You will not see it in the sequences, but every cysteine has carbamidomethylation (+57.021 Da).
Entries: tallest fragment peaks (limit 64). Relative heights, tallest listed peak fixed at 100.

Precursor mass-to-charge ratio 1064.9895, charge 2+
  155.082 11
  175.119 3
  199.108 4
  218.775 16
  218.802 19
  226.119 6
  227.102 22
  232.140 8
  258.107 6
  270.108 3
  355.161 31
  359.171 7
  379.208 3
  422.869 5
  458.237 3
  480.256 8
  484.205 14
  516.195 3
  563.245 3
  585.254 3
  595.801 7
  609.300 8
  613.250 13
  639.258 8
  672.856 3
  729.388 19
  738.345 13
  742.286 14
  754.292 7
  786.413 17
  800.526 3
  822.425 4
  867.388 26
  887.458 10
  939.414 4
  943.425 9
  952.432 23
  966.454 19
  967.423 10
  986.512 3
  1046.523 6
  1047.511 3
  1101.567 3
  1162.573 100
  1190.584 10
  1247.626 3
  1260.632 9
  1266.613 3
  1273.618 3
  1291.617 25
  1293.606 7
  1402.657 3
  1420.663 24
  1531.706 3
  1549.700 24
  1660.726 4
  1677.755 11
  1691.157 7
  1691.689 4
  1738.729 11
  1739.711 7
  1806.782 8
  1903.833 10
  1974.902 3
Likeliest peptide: GPAPEQEEEPVVEEETFGR
Reliability: 99%
Molecular formula: C91H137N23O36 | Calculated monoisotopic mass: 2127.9597 Da | Share of listed intensity explained: 68% | Order not shown by the fragments: G1-P2, P10-V11
Ion assignments:
155.08  b2
175.12  y1
199.11  int(PE-CO)
226.12  b3
227.10  int(PE)
232.14  y2
258.11  int(EQ)
355.16  int(PEQ)
379.21  y3
480.26  y4
484.21  int(PEQE)
516.20  int(EQEE)
563.25  b6-NH3
609.30  y5
613.25  int(PEQEE)
738.35  y6
742.29  int(PEQEEE)
867.39  y7
943.43  y16-H2O 2+
952.43  y16 2+
966.45  y8
1047.51  y9-H2O
1162.57  y10
1273.62  y11-H2O
1291.62  y11
1402.66  y12-H2O
1420.66  y12
1531.71  y13-H2O
1549.70  y13
1660.73  y14-NH3
1677.76  y14
1806.78  y15
1903.83  y16
1974.90  y17

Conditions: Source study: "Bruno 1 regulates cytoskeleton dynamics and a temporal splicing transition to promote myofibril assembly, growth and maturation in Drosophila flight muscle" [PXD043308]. The sample originates from Drosophila melanogaster. Conditions of this sample: material: flight muscle. The peptides come from proteins digested with trypsin. Measured on Q Exactive HF (HCD).